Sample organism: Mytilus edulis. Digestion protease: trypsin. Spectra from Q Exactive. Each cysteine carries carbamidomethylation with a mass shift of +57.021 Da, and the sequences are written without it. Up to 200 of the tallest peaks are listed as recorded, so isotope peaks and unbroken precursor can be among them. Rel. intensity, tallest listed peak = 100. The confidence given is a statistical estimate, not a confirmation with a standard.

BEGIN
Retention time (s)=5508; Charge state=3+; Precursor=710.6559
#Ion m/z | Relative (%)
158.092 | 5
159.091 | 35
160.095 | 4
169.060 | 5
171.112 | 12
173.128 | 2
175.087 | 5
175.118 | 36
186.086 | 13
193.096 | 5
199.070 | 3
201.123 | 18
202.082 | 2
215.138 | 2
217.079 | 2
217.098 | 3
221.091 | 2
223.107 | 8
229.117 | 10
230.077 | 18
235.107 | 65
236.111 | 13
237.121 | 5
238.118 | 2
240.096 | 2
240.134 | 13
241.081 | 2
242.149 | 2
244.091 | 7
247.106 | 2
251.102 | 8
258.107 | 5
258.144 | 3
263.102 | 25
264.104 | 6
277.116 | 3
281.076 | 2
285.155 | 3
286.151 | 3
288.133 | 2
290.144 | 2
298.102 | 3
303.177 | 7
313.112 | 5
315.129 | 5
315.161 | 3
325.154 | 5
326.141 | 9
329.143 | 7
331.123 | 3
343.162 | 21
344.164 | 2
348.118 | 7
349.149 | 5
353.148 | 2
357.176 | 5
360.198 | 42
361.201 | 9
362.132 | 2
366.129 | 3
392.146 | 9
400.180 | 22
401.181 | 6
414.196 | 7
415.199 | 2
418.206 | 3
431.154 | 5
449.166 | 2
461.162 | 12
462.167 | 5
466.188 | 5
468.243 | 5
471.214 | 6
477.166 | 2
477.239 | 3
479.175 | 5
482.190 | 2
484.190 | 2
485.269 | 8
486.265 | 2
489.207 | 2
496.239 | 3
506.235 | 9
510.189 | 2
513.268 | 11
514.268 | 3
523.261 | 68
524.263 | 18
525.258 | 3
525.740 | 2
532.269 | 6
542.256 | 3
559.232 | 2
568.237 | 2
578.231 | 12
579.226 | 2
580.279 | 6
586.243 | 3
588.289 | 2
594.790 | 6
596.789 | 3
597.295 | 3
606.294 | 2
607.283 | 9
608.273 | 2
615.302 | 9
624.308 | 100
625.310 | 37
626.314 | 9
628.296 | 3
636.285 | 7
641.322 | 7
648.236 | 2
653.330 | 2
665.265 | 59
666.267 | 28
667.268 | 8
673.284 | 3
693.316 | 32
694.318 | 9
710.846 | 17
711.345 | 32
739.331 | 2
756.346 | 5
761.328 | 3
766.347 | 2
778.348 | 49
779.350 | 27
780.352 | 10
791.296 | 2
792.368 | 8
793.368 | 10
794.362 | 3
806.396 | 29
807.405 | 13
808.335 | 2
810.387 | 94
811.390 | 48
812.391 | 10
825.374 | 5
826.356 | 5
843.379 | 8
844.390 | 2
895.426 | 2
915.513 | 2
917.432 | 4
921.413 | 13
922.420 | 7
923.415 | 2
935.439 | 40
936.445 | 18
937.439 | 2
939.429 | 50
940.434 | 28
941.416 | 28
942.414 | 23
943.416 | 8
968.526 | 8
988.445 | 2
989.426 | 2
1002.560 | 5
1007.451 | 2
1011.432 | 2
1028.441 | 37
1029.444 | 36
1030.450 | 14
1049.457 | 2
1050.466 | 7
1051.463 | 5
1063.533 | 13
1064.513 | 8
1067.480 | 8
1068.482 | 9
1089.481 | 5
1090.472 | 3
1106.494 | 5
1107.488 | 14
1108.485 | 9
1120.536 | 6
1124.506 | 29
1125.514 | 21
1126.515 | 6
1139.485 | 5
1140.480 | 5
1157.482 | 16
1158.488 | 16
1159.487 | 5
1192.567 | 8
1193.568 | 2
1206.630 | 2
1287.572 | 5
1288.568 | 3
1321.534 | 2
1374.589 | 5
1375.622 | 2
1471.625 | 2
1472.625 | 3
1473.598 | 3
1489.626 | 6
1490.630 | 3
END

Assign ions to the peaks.
175.12 [y1] | 303.18 [y2] | 360.20 [y3] | 523.26 [y4] | 624.31 [y5] | 810.39 [y6] | 939.43 [y7] | 1067.48 [y8] | 1124.51 [y9] | 1287.57 [y10] | 1489.63 [y12] | 171.11 [b2] | 285.16 [b3] | 400.18 [b4] | 513.27 [b5] | 641.32 [b6] | 756.35 [b7] | 843.38 [b8] | 158.09 [y1-NH3] | 286.15 [y2-NH3] | 506.24 [y4-NH3] | 606.29 [y5-H2O] | 607.28 [y5-NH3] | 921.41 [y7-H2O] | 1050.47 [y8-NH3] | 1106.49 [y9-H2O] | 1107.49 [y9-NH3] | 1471.63 [y12-H2O] | 496.24 [b5-NH3] | 825.37 [b8-H2O] | 826.36 [b8-NH3] | 989.43 [b9-NH3] | 485.27 [a5] | 186.09 [int GQ] | 193.10 [int YG-CO] | 201.12 [int DL-CO] | 202.08 [int ND-CO] | 221.09 [int YG] | 223.11 [int SY-CO] | 229.12 [int DL] | 230.08 [int ND] | 240.10 [int QE-H2O] | 242.15 [int LQ] | 244.09 [int QD] | 251.10 [int SY] | 258.11 [int QE] | 288.13 [int WT] | 313.11 [int QDS-H2O] | 315.13 [int GQE] | 329.14 [int VND] | 331.12 [int QDS] | 343.16 [int NDL] | 348.12 [int DSY-H2O] | 349.15 [int YGQ] | 357.18 [int DLQ] | 366.13 [int DSY] | 471.21 [int NDLQ] | 159.09 [immonium W] | 160.10 [immonium W M+1] | 344.16 [int NDL M+1] | 361.20 [y3 M+1] | 401.18 [b4 M+1] | 514.27 [b5 M+1] | 524.26 [y4 M+1] | 625.31 [y5 M+1] | 626.31 [y5 M+2] | 811.39 [y6 M+1] | 812.39 [y6 M+2] | 844.39 [b8 M+1] | 922.42 [y7-H2O M+1] | 923.42 [y7-H2O M+2] | 940.43 [y7 M+1] | 1051.46 [y8-NH3 M+1] | 1068.48 [y8 M+1] | 1108.49 [y9-NH3 M+1] | 1125.51 [y9 M+1] | 1126.52 [y9 M+2] | 1288.57 [y10 M+1] | 1472.63 [y12-H2O M+1] | 1490.63 [y12 M+1]

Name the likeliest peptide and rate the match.
AVNDLQDSYGQEWTYGQR, confident

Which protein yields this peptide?
Sodium/potassium-transporting ATPase subunit alpha (MEDL_63208, A0A8S3V086), residues 904 to 921; the same sequence is also encoded elsewhere (other genes: 1).

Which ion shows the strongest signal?
The ion y5 accounts for m/z 624.308: the last 5 residues (TYGQR), charge 1+.